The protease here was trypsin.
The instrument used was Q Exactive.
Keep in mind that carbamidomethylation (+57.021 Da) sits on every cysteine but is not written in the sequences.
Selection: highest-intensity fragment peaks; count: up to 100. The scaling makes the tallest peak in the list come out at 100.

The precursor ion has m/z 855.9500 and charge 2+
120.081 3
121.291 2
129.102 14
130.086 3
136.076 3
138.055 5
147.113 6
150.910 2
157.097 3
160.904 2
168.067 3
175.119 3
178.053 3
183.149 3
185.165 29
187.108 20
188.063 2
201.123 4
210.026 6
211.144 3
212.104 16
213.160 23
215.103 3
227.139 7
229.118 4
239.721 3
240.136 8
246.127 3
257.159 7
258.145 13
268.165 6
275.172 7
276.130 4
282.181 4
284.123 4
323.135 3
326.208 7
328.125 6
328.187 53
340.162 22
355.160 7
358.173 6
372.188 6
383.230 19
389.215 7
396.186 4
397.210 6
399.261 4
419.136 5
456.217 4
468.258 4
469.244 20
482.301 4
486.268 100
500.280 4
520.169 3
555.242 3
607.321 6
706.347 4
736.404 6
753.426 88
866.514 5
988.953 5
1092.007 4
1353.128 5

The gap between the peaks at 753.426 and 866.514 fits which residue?
Here the gap is 113.088, a match for leucine or isoleucine (L/I) with its residue mass of 113.084.

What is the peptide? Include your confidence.
#1 VLDVSGNCIPGLPNQK	0.99

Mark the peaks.
m/z 129.102: y1-H2O+
m/z 130.086: y1-NH3+
m/z 147.113: y1+
m/z 183.149: internal IP-CO
m/z 185.165: a2+
m/z 187.108: internal VS
m/z 201.123: internal LD-CO
m/z 211.144: internal IP
m/z 212.104: internal PN
m/z 213.160: b2+
m/z 215.103: internal DV
m/z 229.118: internal LD
m/z 257.159: y2-H2O+
m/z 258.145: y2-NH3+
m/z 268.165: internal IPG
m/z 275.172: y2+
m/z 328.187: b3+
m/z 340.162: internal PNQ
m/z 358.173: internal VSGN
m/z 372.188: y3-NH3+
m/z 389.215: y3+
m/z 419.136: internal SGNC
m/z 468.258: y4-H2O+
m/z 469.244: y4-NH3+
m/z 486.268: y4+
m/z 607.321: internal PGLPNQ
m/z 736.404: y7-NH3+
m/z 753.426: y7+
m/z 866.514: y8+

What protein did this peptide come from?
Leucine-rich repeat-containing N-terminal plant-type domain-containing protein (LOC100781948, I1KM30), residues 378 to 393.

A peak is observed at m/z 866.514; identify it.
m/z 866.514 is due to y8+, that is, the last 8 residues (IPGLPNQK), charge 1+.

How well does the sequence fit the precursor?
Error +4.9 ppm vs. calculated m/z 855.9458.

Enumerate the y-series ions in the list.
y1, y2, y3, y4, y7 and y8.